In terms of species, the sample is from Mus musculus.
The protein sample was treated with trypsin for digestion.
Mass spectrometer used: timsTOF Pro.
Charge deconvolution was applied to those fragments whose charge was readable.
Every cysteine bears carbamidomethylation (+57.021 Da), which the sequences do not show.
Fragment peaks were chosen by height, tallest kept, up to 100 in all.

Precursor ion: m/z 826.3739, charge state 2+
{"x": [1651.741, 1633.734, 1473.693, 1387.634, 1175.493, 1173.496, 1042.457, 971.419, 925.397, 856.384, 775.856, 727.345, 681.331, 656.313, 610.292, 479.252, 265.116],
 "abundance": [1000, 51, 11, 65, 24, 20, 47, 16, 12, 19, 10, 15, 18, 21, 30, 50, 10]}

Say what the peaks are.
y6	656.31
y7	727.35
y8	856.38
y9	971.42
y10	1042.46
y11	1173.50
y12	1387.63
y13(2+)	775.86
b2	265.12
b3	479.25
b4	610.29
b5	681.33
b7	925.40
precursor	1651.74

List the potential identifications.
TYK(+86.04)MADEAGSEAHR
Conf.: probable

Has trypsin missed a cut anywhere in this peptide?
It has none.

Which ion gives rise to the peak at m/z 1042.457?
That peak, m/z 1042.457, is y10: the last 10 residues (ADEAGSEAHR), charge 1+.

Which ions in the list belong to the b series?
b2, b3, b4, b5 and b7.